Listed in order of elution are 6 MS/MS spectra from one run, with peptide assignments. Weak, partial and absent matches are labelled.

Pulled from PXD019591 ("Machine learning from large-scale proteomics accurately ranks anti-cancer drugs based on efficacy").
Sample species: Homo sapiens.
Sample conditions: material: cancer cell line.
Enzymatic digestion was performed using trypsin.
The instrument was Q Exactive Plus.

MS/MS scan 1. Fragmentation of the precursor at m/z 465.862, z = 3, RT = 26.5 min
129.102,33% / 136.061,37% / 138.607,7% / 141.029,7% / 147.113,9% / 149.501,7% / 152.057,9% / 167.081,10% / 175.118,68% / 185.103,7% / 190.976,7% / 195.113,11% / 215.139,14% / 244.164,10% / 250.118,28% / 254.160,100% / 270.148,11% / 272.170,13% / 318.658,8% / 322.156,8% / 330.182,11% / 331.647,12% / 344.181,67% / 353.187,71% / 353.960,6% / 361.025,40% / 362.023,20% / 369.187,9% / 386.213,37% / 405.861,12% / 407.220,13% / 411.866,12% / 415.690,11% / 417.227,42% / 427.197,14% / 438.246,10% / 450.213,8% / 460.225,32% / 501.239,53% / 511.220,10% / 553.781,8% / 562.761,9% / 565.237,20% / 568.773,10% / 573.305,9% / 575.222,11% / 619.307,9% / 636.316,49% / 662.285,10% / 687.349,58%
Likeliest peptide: PRPSES(ph)PDQM(ox)R (prob. 85%) / PRPS(ph)ESPDQM(ox)R (prob. 15%)
Positional isomers that this scan does not fully resolve.
Explained peaks, assuming the first: y1+ (175.12) | y2+ (322.16) | y3+ (450.21) | y4+ (565.24) | y5+ (662.29) | y5++ (331.65) | b2+ (254.16) | b4+ (438.25) | y3-CH4SO+ (386.21) | y4-CH4SO+ (501.24) | b6-H3PO4+ (636.32) | b6-H3PO4++ (318.66)

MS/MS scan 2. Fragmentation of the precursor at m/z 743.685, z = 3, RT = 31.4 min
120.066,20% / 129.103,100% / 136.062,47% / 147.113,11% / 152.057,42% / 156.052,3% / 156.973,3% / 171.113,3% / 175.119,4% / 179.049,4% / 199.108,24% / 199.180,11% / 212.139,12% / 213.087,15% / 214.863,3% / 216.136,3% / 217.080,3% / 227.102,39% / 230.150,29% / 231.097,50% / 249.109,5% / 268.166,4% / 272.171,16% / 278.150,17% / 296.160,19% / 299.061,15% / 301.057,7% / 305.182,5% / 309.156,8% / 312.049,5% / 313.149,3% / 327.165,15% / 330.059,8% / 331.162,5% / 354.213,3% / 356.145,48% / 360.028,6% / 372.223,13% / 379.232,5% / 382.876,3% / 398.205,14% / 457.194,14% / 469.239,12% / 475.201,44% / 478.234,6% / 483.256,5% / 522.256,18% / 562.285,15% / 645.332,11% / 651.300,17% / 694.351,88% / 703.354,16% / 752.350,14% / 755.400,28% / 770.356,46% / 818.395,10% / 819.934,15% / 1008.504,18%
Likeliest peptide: TKPTQAAGPSS(ph)PQKPPTPEET (prob. 55%) / TKPTQAAGPS(ph)SPQKPPTPEET (prob. 30%)
Positional isomers that this scan does not fully resolve.
Explained peaks, assuming the first: y1+ (120.07) | y2+ (249.11) | y4+ (475.20) | y7+ (770.36) | y10++ (562.29) | b2+ (230.15) | b8+ (755.40) | y2-H2O+ (231.10) | y4-H2O+ (457.19) | y7-H2O+ (752.35) | b2-H2O+ (212.14) | b11-H3PO4+ (1008.50) | b16-H2O++ (818.40) | internal PPT-H2O (278.15) | internal PPT (296.16) | internal PTQ-H2O (309.16) | internal AGPS (313.15) | internal PTQ (327.17) | internal PQK (354.21) | internal PEE (356.15) | internal PTQA (398.21) | internal PTQAA (469.24) | internal PPTPE (522.26) | internal PPTPEE (651.30)

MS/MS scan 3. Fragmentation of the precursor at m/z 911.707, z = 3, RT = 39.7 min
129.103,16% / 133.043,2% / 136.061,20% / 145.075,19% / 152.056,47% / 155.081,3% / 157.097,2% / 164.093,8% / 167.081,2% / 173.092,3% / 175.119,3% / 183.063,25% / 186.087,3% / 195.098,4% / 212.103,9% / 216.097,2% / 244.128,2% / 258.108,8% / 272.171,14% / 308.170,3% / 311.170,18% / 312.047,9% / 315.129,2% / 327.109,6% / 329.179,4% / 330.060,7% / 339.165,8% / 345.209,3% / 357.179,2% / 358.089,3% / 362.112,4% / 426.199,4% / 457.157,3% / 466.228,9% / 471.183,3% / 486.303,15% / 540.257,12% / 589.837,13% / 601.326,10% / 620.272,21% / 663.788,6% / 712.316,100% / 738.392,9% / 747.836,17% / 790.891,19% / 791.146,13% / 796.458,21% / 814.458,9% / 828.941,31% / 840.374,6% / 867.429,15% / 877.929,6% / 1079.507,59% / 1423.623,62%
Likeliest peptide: EAGVSQS(ph)DAENAAPSC(cam)PDEHDTLPR (prob. 50%) / EAGVS(ph)QSDAENAAPSC(cam)PDEHDTLPR (prob. 45%)
Positional isomers that this scan does not fully resolve.
Explained peaks, assuming the first: y1+ (175.12) | y2+ (272.17) | y4+ (486.30) | y5+ (601.33) | y6+ (738.39) | y7+ (867.43) | y9+ (1079.51) | y9++ (540.26) | y10++ (620.27) | y11++ (663.79) | y12+ (1423.62) | y12++ (712.32) | y13++ (747.84) | y15++ (840.37) | b3+ (258.11) | b4+ (357.18) | b4-H2O+ (339.17) | b5-H2O+ (426.20) | a2+ (173.09) | a4+ (329.18) | internal GV-CO (129.10) | internal GV (157.10) | internal NA (186.09) | internal SQ (216.10) | internal GVS (244.13) | internal AEN (315.13) | immonium C(cam) (133.04)

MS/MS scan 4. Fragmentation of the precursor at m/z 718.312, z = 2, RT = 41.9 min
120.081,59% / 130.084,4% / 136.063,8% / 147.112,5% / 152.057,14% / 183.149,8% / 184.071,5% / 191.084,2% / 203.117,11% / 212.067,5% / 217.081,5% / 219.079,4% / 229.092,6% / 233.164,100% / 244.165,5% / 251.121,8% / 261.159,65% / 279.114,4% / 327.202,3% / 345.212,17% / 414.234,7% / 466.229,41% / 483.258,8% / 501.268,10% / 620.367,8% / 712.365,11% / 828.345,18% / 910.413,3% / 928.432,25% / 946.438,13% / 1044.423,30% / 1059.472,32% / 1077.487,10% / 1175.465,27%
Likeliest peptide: IFMSETQSS(ph)PTK (prob. 85%)
Explained peaks: y1+ (147.11) | y3+ (345.21) | y7+ (828.35) | y9+ (1044.42) | y10+ (1175.47) | b2+ (261.16) | y1-NH3+ (130.08) | y3-H2O+ (327.20) | y4-H3PO4+ (414.23) | y5-H3PO4+ (501.27) | y9-H3PO4+ (946.44) | y10-H3PO4+ (1077.49) | a2+ (233.16) | internal MS-CO (191.08) | internal SE (217.08) | internal MS (219.08) | internal FM-CO (251.12) | internal FM (279.11) | immonium F (120.08)

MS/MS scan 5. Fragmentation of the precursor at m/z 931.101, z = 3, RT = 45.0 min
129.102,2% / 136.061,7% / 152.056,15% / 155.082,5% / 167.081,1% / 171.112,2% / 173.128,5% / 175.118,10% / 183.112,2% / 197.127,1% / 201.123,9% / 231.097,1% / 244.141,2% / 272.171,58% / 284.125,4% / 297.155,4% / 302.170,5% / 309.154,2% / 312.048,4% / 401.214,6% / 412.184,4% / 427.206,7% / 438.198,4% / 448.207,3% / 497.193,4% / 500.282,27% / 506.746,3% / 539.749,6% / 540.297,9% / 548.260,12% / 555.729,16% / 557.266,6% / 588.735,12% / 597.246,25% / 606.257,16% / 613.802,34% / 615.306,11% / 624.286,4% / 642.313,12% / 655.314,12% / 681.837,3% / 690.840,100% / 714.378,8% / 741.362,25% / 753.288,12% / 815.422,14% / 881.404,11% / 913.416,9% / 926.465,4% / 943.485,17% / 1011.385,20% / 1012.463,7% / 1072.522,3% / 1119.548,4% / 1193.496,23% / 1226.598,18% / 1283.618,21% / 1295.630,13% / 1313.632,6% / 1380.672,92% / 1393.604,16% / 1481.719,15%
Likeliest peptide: RSNS(ph)IDGSNVTVTPGPGEQTVDVEPR (prob. 80%) / RS(ph)NSIDGSNVTVTPGPGEQTVDVEPR (prob. 15%)
Positional isomers that this scan does not fully resolve.
Explained peaks, assuming the first: y1+ (175.12) | y2+ (272.17) | y3+ (401.21) | y4+ (500.28) | y5+ (615.31) | y6+ (714.38) | y7+ (815.42) | y8+ (943.49) | y9+ (1072.52) | y11+ (1226.60) | y11++ (613.80) | y12+ (1283.62) | y12++ (642.31) | y13+ (1380.67) | y13++ (690.84) | y14+ (1481.72) | y14++ (741.36) | b2+ (244.14) | b6+ (753.29) | b9+ (1011.39) | b10++ (555.73) | b11++ (606.26) | y13-H2O++ (681.84) | b4-H3PO4+ (427.21) | b6-H3PO4+ (655.31) | b9-H3PO4+ (913.42) | b9-H2O++ (497.19) | b10-H3PO4++ (506.75) | b11-H2O+ (1193.50) | b11-H3PO4++ (557.27) | b11-H2O++ (597.25) | b13-H3PO4+ (1313.63) | b13-H2O+ (1393.60) | internal PG (155.08) | internal VT-CO (173.13) | internal VT-H2O (183.11) | internal VT (201.12) | internal PGE (284.13) | internal TVT (302.17) | internal PGPG (309.15) | internal PGEQ (412.18) | internal PGPGE (438.20)

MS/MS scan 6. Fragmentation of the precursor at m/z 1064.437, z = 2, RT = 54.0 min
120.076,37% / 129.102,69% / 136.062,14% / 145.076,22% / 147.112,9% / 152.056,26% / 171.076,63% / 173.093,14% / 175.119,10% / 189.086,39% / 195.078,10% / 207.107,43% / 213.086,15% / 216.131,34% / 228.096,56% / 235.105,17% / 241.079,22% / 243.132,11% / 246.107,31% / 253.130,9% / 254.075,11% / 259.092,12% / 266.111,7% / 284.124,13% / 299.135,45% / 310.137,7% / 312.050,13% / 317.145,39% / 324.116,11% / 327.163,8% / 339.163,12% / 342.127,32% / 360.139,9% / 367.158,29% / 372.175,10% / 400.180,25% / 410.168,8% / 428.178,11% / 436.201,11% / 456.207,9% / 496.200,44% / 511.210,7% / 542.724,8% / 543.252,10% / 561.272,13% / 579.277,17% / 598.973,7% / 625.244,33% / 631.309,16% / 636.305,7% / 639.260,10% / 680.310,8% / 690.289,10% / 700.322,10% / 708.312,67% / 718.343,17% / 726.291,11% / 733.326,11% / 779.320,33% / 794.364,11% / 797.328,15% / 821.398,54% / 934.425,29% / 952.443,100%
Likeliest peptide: SFSKEELMS(ph)SDLEETAGST (prob. 45%) / SFSKEELMSS(ph)DLEETAGST (prob. 40%)
Positional isomers that this scan does not fully resolve.
Explained peaks, assuming the first: y5+ (436.20) | b2+ (235.11) | b5+ (579.28) | b6+ (708.31) | b7+ (821.40) | b8+ (952.44) | y2-H2O+ (189.09) | y3-H2O+ (246.11) | y4-H2O+ (317.15) | b5-H2O+ (561.27) | b8-H2O+ (934.43) | b13-H3PO4++ (733.33) | internal EET-H2O (342.13) | internal EET (360.14) | internal EEL (372.18)